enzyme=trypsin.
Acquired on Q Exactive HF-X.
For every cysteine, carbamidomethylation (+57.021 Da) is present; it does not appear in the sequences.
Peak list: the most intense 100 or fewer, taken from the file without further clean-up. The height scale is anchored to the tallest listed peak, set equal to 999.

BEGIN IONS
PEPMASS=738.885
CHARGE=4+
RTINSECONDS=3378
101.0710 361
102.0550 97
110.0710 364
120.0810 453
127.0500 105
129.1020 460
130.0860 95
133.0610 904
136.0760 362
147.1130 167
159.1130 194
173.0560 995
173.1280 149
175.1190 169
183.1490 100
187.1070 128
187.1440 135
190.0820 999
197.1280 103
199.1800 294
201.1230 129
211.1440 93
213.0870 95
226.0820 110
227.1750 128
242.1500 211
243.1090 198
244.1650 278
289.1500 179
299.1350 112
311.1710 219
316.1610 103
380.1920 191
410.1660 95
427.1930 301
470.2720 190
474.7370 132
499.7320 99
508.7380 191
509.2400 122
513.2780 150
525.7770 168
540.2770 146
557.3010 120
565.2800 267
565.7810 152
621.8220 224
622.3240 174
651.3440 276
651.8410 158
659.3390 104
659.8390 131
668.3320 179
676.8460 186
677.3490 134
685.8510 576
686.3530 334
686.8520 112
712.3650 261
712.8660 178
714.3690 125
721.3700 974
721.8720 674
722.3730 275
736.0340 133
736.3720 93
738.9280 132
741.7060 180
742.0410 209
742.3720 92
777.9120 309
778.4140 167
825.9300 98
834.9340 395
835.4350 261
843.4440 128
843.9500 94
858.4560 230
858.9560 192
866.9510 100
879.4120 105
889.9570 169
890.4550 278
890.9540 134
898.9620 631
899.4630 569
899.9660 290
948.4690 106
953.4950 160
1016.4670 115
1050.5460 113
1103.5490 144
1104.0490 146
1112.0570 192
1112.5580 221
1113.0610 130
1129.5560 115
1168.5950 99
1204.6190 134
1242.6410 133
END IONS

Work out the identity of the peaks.
133.0610: y1
190.0820: y2
289.1500: y3
380.1920: b3
879.4120: b7
1016.4670: b8
508.7380: b8(2+)
1129.5560: b9
565.2800: b9(2+)
1242.6410: b10
621.8220: b10(2+)
685.8510: b11(2+)
721.3700: b12(2+)
777.9120: b13(2+)
834.9340: b14(2+)
898.9620: b15(2+)
1112.0570: b19(2+)
741.7060: b19(3+)
1168.5950: b20(2+)
173.0560: y2-NH3
499.7320: b8-H2O(2+)
676.8460: b11-H2O(2+)
712.3650: b12-H2O(2+)
825.9300: b14-H2O(2+)
889.9570: b15-H2O(2+)
890.4550: b15-NH3(2+)
1103.5490: b19-NH3(2+)
102.0550: a1
159.1130: int. SV-CO
173.1280: int. LS-CO
187.1070: int. SV
199.1800: int. LL-CO
201.1230: int. LS
227.1750: int. LL
242.1500: int. LQ
243.1090: int. NQ
299.1350: int. PSN
427.1930: int. NQPS
540.2770: int. PSNQL
668.3320: int. PSNQLQ
101.0710: Imm-Q
110.0710: Imm-H
120.0810: Imm-F
509.2400: b8(2+) iso1
565.7810: b9(2+) iso1
622.3240: b10(2+) iso1
677.3490: b11-H2O(2+) iso1
686.3530: b11(2+) iso1
686.8520: b11(2+) iso2
712.8660: b12-H2O(2+) iso1
721.8720: b12(2+) iso1
722.3730: b12(2+) iso2
742.0410: b19(3+) iso1
742.3720: b19(3+) iso2
778.4140: b13(2+) iso1
835.4350: b14(2+) iso1
890.9540: b15-NH3(2+) iso1
899.4630: b15(2+) iso1
899.9660: b15(2+) iso2
1104.0490: b19-NH3(2+) iso1
1112.5580: b19(2+) iso1
1113.0610: b19(2+) iso2

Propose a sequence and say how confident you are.
EIHHSFQHLLQALNQPSNQLQLSVGN, 0.99